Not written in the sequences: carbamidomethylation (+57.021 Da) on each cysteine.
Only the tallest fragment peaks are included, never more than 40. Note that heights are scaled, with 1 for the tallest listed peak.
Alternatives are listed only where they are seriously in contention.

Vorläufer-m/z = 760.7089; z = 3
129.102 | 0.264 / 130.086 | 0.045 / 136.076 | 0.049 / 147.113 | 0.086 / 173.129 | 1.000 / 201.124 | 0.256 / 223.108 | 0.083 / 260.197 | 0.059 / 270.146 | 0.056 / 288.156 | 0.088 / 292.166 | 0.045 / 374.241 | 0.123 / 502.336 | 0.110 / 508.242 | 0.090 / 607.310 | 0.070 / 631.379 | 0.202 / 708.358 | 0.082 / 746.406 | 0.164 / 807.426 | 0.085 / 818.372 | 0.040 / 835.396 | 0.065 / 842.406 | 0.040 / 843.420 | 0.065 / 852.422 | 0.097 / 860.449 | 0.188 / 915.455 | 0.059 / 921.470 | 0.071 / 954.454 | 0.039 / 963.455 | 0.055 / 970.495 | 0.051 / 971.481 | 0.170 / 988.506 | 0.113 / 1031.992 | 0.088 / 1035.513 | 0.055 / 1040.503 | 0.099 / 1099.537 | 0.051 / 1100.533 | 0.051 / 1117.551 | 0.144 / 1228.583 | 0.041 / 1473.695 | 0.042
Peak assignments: {"147.113": "y1 +K", "260.197": "y2 +L", "374.241": "y3 +N", "502.336": "y4 +K", "631.379": "y5 +E", "746.406": "y6 +N[+0.9840]", "860.449": "y7 +N", "988.506": "y8 +Q", "1117.551": "y9 +E", "1473.695": "y12 +NNQ", "915.455": "y15(2+) +KEV", "1040.503": "y17(2+) +SY", "201.124": "b2 +SI", "288.156": "b3 +S", "708.358": "b6 +YKE", "807.426": "b7 +V", "921.470": "b8 +N", "1035.513": "b9 +N", "129.102": "y1-18", "130.086": "y1-17", "843.420": "y7-17", "970.495": "y8-18", "971.481": "y8-17", "1099.537": "y9-18", "1100.533": "y9-17", "1228.583": "y10-17", "1031.992": "y17-17(2+)", "270.146": "b3-18", "173.129": "a2", "292.166": "int. YK", "508.242": "int. SYKE", "136.076": "immonium Y"}
Plausible peptides:
1) SISYKEVNNQEQNN[+0.9840]EKNLK, near certain
PTMs: deamidation on N14; Precursor mass error: +0.8 ppm; Explained intensity: 89%; Neutral mass: 2279.105 Da; Order taken from the database: S1-I2, K5-E6

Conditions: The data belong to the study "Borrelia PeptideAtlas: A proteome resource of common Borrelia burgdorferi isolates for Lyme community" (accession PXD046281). This sample is of Borreliella burgdorferi origin. Experimental condition: run type: fraction series; strain: B31-5A4; extract: total proteome, high pH reversed-phase fractionation; fraction: fraction 8.